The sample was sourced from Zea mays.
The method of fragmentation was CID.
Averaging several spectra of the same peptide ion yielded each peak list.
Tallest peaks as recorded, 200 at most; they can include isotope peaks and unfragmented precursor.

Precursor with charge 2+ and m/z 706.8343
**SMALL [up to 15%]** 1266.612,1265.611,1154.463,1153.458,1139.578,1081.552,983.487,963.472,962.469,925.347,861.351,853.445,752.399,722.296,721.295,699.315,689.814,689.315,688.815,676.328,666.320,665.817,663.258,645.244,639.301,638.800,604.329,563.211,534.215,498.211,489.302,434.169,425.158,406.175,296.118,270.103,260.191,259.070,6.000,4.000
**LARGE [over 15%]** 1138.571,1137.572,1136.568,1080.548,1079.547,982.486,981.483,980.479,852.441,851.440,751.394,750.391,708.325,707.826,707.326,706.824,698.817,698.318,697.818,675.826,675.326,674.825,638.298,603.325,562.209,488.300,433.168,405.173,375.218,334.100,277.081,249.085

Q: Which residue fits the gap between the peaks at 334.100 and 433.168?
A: With a residue mass of 99.068, valine (V) matches the gap of 99.068.

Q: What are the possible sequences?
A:
* M(ox)EGVETFDIDLK, probability 99%

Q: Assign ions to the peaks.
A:
mz,ion
249.085,a2
259.070,b2-H2O
260.191,y2
270.103,b3-CH4SO
277.081,b2
334.100,b3
375.218,y3
405.173,a4
406.175,a4 iso1
433.168,b4
434.169,b4 iso1
488.300,y4
489.302,y4 iso1
498.211,b5-CH4SO
534.215,a5
562.209,b5
563.211,b5 iso1
603.325,y5
604.329,y5 iso1
645.244,b6-H2O
663.258,b6
674.825,prec-CH4SO^2+
675.326,prec-CH4SO^2+ iso1
675.826,prec-CH4SO^2+ iso2
676.328,prec-CH4SO^2+ iso3
697.818,prec-H2O^2+
698.318,prec-H2O^2+ iso1
698.817,prec-H2O^2+ iso2
699.315,prec-H2O^2+ iso3
706.824,prec^2+
707.326,prec^2+ iso1
707.826,prec^2+ iso2
708.325,prec^2+ iso3
750.391,y6
751.394,y6 iso1
752.399,y6 iso2
851.440,y7
852.441,y7 iso1
853.445,y7 iso2
861.351,b8-CH4SO
925.347,b8
962.469,y8-H2O
963.472,y8-H2O iso1
980.479,y8
981.483,y8 iso1
982.486,y8 iso2
983.487,y8 iso3
1079.547,y9
1080.548,y9 iso1
1081.552,y9 iso2
1136.568,y10
1137.572,y10 iso1
1138.571,y10 iso2
1139.578,y10 iso3
1153.458,b10
1154.463,b10 iso1
1265.611,y11
1266.612,y11 iso1

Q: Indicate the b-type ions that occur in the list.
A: b2, b3, b4, b5, b6, b8 and b10.

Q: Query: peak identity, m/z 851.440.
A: The ion at m/z 851.440 is y7, corresponding to the last 7 residues (TFDIDLK), charge 1+.

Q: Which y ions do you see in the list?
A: y2, y3, y4, y5, y6, y7, y8, y9, y10 and y11.